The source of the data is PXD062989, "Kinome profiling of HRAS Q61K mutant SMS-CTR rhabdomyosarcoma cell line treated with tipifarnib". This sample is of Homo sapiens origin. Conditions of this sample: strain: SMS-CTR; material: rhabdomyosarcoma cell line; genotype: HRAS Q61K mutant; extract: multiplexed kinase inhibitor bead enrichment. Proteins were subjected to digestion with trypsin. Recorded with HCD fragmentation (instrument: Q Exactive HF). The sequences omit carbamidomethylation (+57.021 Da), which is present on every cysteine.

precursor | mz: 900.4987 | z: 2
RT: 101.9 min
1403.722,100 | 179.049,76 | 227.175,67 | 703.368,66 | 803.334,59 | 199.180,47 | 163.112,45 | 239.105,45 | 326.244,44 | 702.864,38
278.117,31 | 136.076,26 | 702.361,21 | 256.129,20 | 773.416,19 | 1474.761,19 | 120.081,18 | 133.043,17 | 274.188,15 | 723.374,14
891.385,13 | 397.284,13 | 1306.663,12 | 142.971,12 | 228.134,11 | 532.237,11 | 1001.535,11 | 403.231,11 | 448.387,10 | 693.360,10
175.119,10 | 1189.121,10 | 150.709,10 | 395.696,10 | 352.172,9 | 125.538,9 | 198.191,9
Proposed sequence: LIVAPGTFEVQIEEVR
Assignment confidence: 99%
Molecular formula: C82H134N20O25
Mass error: -0.0 ppm
Intensity explained: 46%
Bonds covered: 9 of 15
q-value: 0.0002
From protein: Interleukin enhancer-binding factor 2 (ILF2, Q12905)
Protein positions: 88-103
Residues the ladder does not order: G6-F8, E9-V10, Q11-E13
Peak assignments: {"120.081": "immonium F", "175.119": "y1", "199.180": "a2", "227.175": "b2", "228.134": "int VQ", "256.129": "int PGT", "274.188": "y2", "326.244": "b3", "397.284": "b4", "403.231": "y3", "693.360": "y12-H2O(2+)", "702.361": "y12(2+)", "773.416": "y6", "1001.535": "y8", "1306.663": "y11", "1403.722": "y12", "1474.761": "y13"}